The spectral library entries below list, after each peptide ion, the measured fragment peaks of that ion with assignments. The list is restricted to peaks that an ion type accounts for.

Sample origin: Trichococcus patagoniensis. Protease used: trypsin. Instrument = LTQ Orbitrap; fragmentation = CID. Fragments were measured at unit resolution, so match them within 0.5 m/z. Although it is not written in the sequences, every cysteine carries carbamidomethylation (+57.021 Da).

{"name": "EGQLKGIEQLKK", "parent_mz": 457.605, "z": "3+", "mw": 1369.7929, "data": [[147.1, 788, "y1"], [258.5, 1322, "y4++"], [275.2, 292, "y2"], [297.1, 3135, "b3-H2O"], [323.2, 936, "y5++"], [379.9, 262, "y6++"], [388.2, 865, "y3"], [408.4, 2546, "y7++"], [410.0, 1509, "b4-H2O"], [414.8, 1149, "y11+++"], [451.6, 10000, "precursor-H2O+++"], [463.5, 920, "y8-H2O++"], [472.5, 4292, "y8++"], [516.3, 2198, "y4"], [529.0, 2581, "y9++"], [538.1, 371, "b5-H2O"], [593.0, 514, "y10++"], [595.1, 1653, "b6-H2O"], [596.2, 327, "b6-H2O iso1"], [621.5, 555, "y11++"], [645.2, 2404, "y5"], [837.4, 1156, "b8-H2O"]]}
Certainty: very high